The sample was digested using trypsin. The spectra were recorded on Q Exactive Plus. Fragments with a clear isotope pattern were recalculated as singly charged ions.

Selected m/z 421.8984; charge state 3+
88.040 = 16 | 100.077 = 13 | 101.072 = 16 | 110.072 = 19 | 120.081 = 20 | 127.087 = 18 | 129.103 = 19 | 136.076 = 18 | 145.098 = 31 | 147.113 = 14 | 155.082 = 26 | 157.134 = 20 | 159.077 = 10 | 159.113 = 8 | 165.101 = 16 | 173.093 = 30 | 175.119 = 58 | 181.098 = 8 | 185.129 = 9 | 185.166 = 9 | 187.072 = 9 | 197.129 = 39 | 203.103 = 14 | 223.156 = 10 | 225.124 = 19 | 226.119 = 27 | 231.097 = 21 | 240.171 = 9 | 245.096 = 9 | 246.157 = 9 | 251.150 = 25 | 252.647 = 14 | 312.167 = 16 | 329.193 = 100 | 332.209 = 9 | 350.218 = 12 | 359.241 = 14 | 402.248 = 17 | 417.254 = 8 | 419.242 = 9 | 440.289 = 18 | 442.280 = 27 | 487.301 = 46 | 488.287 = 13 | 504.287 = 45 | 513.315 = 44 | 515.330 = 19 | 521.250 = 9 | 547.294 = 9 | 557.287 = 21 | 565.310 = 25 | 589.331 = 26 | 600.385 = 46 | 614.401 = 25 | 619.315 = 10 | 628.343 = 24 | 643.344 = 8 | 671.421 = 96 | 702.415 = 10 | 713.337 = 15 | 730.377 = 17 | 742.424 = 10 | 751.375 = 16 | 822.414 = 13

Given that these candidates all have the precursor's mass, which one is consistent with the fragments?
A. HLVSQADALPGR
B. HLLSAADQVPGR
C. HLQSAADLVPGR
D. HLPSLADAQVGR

Candidate A: HLVSQADALPGR. Matched b and y ions stand at 11 for A, 4 for B, 4 for C and 2 for D.

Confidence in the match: firm, 99%
Assigned peaks: 329.193: y3, 175.119: y1, 513.315: y5, 442.280: y4, 565.310: b5, 251.150: b2, 628.343: y6, 110.072: H immonium, 165.101: y3^2, 751.375: b7, 312.167: y3-NH3, 101.072: Q immonium, 88.040: D immonium, 822.414: b8, 350.218: b3, 619.315: b6-NH3, 223.156: a2, 419.242: b4-H2O, 332.209: b3-H2O, 547.294: b5-H2O